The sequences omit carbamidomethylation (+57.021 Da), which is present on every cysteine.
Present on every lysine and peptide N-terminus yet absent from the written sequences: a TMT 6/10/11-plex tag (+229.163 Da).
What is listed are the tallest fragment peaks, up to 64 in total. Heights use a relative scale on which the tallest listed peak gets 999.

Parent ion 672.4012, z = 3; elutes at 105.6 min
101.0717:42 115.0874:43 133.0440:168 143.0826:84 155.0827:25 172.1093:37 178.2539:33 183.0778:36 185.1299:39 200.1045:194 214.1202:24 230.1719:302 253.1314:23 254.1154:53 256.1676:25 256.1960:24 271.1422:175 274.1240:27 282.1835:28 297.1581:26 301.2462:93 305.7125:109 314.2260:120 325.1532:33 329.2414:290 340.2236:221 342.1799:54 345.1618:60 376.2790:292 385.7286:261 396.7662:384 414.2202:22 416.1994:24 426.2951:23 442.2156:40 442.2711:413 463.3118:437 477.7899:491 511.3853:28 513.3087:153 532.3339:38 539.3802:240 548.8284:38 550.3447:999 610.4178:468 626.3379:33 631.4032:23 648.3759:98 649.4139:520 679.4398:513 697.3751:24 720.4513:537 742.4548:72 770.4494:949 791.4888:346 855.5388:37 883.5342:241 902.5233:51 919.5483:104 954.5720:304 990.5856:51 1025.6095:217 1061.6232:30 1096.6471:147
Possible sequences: {"VPIACLAAAQAAVSSK": "near certain"}
Modified residues: only the fixed ones
Chemical formula: C83[13C]8H157N21[15N]2O25S
Error: +8.3 ppm
Matched intensity: 72%
Backbone bonds with an ion: 15 of 15
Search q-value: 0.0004
Observed mass: 2014.182 Da
Fragment matches: Q immonium (101.0717) | AA-CO internal (115.0874) | C(cam) immonium (133.0440) | AA internal (143.0826) | AQ-CO internal (172.1093) | IA internal (185.1299) | AQ internal (200.1045) | AAA internal (214.1202) | tag ion (230.1719) | LAA internal (256.1676) | AAQ internal (271.1422) | CL internal (274.1240) | PIA internal (282.1835) | a1 (301.2462) | b1 (329.2414) | AAAQ internal (342.1799) | IAC internal (345.1618) | y1 (376.2790) | ACLA internal (416.1994) | b2 (426.2951) | PIAC internal (442.2156) | y2 (463.3118) | a3 (511.3853) | y3-H2O (532.3339) | b3 (539.3802) | y3 (550.3447) | b4 (610.4178) | PIACLA internal (626.3379) | y4-H2O (631.4032) | y4 (649.4139) | y5 (720.4513) | a5 (742.4548) | b5 (770.4494) | y6 (791.4888) | a6 (855.5388) | b6 (883.5342) | y7-NH3 (902.5233) | y7 (919.5483) | b7 (954.5720) | y8 (990.5856) | b8 (1025.6095) | y9 (1061.6232) | b9 (1096.6471)

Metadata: The origin of the sample is Desulfitobacterium hafniense DCB-2. Digested with trypsin. Recorded with HCD fragmentation (instrument: Orbitrap Fusion Lumos).